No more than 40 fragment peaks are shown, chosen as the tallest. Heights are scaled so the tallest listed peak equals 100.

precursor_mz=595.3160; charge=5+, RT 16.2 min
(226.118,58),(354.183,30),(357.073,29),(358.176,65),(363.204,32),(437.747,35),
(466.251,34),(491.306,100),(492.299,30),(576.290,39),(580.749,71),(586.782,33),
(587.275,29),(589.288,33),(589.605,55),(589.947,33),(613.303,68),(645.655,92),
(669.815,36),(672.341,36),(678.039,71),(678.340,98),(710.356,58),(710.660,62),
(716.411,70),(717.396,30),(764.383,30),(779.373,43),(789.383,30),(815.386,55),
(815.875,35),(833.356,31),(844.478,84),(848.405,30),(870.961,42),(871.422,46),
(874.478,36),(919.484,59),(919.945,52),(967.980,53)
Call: KPPPAPQQPPPPPAPHPQQHPQQHPQN
Match confidence: 90%
Also possible: n/a
Monoisotopic mass: 2971.4954 Da
Precursor error: +16.2 ppm
Bonds covered: 8 of 26
From protein: Cytoskeleton-associated protein 4 (CKAP4, Q07065)
Residues: 35-61
Protein's organism: Homo sapiens
Cleavage: one end was not made by the enzyme
Assigned peaks: 358.176 y3 | 363.204 internal PPPA | 491.306 b5 | 613.303 y16+++ | 645.655 y17+++ | 669.815 y11++ | 710.356 y19+++ | 716.411 b7 | 844.478 b8 | 848.405 y7 | 967.980 y17++

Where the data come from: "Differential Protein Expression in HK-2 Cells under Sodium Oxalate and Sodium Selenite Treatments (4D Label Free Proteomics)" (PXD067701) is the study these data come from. Sample: Homo sapiens. Urea lysis, FASP trypsin digestion; nanoLC (EASY nLC 1200, 30 cm C18, 150 min gradient) on Q Exactive HF-X, data-dependent acquisition, HCD top 60. Sample conditions: strain: HK-2; material: cells; treatment: sodium oxalate. The digesting enzyme was trypsin. Fragment ions were generated by HCD.